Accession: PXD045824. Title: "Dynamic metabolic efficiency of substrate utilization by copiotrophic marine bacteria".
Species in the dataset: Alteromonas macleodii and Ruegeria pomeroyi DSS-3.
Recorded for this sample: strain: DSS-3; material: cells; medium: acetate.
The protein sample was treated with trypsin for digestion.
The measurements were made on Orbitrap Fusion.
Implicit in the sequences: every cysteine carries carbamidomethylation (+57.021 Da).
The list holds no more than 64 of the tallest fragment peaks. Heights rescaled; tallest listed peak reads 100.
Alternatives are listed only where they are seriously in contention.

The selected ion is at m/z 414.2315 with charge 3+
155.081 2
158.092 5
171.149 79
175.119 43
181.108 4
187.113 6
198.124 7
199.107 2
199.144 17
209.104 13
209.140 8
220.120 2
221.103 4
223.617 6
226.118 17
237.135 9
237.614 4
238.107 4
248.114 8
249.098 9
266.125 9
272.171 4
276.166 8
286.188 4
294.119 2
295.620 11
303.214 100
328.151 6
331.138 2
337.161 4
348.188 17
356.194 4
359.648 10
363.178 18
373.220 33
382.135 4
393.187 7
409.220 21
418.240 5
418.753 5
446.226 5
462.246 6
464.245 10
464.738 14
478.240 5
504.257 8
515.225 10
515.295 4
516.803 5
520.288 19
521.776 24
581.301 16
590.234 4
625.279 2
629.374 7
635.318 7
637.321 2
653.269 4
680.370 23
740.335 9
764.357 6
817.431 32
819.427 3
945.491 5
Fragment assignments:
175.119  y1 +R
303.214  y2 +K
418.240  y3 +D
581.301  y4 +Y
680.370  y5 +V
817.431  y6 +H
409.220  y6²⁺
945.491  y7 +Q
521.776  y8²⁺ +P
348.188  y8³⁺
199.144  b2 +VV
158.092  y1-NH3
286.188  y2-NH3
464.245  y7-H2O²⁺
464.738  y7-NH3²⁺
171.149  a2
198.124  int PQ-CO
209.140  int HV-CO
226.118  int PQ
237.135  int HV
363.178  int PQH
462.246  int VPQH
515.225  int HVYD
740.335  int PQHVYD
Best candidate: VVPQHVYDKR (99%)
Modifications: none
Theoretical neutral mass: 1239.6724 Da
Precursor error: +0.2 ppm
Protein match: Sporulation related protein (SPO2925, Q5LPC3)
Neutral mass: 1239.673 Da
Order not fixed by the main ion series: none
Looks chimeric with: GAHAHEDFPTR (3+), giving b3 266.125, y2 276.166, b4 337.161, y3 373.220, y4 520.288, y5 635.318, y6 764.357